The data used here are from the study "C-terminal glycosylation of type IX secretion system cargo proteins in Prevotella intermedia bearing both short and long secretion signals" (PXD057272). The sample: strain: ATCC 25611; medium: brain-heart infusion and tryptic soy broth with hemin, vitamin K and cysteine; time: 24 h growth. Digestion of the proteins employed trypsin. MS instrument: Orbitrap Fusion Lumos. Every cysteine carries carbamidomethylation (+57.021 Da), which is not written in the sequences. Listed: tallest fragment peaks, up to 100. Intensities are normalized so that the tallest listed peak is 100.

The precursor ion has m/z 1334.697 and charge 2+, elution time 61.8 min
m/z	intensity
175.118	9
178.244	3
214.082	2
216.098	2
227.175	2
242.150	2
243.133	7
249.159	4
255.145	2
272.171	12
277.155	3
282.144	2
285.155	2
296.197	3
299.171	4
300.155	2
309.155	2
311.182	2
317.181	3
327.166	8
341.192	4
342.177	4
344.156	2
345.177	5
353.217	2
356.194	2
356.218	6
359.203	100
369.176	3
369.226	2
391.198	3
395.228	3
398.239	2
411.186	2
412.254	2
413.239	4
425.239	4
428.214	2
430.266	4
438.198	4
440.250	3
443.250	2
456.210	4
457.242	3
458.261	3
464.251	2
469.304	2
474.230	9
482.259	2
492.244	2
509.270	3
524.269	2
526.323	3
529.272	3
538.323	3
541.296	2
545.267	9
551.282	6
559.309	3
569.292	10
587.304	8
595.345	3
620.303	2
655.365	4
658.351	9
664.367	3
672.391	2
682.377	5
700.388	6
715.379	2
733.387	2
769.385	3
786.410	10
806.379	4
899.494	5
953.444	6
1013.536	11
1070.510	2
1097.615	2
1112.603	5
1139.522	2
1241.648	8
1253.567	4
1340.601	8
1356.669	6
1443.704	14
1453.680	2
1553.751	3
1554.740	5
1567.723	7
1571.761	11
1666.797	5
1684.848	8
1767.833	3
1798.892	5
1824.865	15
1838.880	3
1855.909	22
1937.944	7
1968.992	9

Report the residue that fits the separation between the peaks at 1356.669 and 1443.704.
gap=87.035; residue=serine (S); residue mass=87.032

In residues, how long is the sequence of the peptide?
Peptide length = 25 residues.

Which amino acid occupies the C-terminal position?
That is arginine (R).

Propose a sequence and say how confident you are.
1. GSSILEILGNLQSDEVNIQLADPSR: very high, 99%

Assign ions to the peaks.
| m/z | ion |
|---|---|
| 175.12 | y1+ |
| 214.08 | b3-H2O+ |
| 216.10 | internal QS |
| 227.18 | internal IL |
| 242.15 | internal LQ |
| 243.13 | internal LE |
| 285.16 | internal LGN |
| 300.16 | internal LAD |
| 317.18 | a4+ |
| 327.17 | b4-H2O+ |
| 341.19 | y3-H2O+ |
| 342.18 | y3-NH3+ |
| 345.18 | b4+ |
| 356.19 | internal NLQ |
| 356.22 | internal ILE |
| 359.20 | y3+ |
| 398.24 | internal ILGN |
| 413.24 | internal EILG |
| 428.21 | internal QLAD |
| 430.27 | a5+ |
| 440.25 | b5-H2O+ |
| 443.25 | internal SILE |
| 458.26 | b5+ |
| 469.30 | internal ILEI |
| 474.23 | y4+ |
| 545.27 | y5+ |
| 559.31 | a6+ |
| 569.29 | b6-H2O+ |
| 587.30 | b6+ |
| 658.35 | y6+ |
| 672.39 | a7+ |
| 682.38 | b7-H2O+ |
| 700.39 | b7+ |
| 769.39 | y7-NH3+ |
| 786.41 | y7+ |
| 899.49 | y8+ |
| 1013.54 | y9+ |
| 1097.62 | b11+ |
| 1112.60 | y10+ |
| 1241.65 | y11+ |
| 1356.67 | y12+ |
| 1443.70 | y13+ |
| 1553.75 | y14-H2O+ |
| 1554.74 | y14-NH3+ |
| 1571.76 | y14+ |
| 1684.85 | y15+ |
| 1798.89 | y16+ |
| 1838.88 | y17-NH3+ |
| 1855.91 | y17+ |
| 1968.99 | y18+ |
Another precursor seems to contribute: YINTQLLGTVNLSNWFGGYAGEPR (2+, m/z 1335.67): y2+ 272.17, b2+ 277.16, b3+ 391.20, b4+ 492.24, y5+ 529.27, b5+ 620.30, b6+ 733.39, y8+ 806.38, y9+ 953.44, y10+ 1139.52, y11+ 1253.57, y12+ 1340.60, y13+ 1453.68, y14+ 1567.72, y15+ 1666.80, y16+ 1767.83, y17+ 1824.87, y18+ 1937.94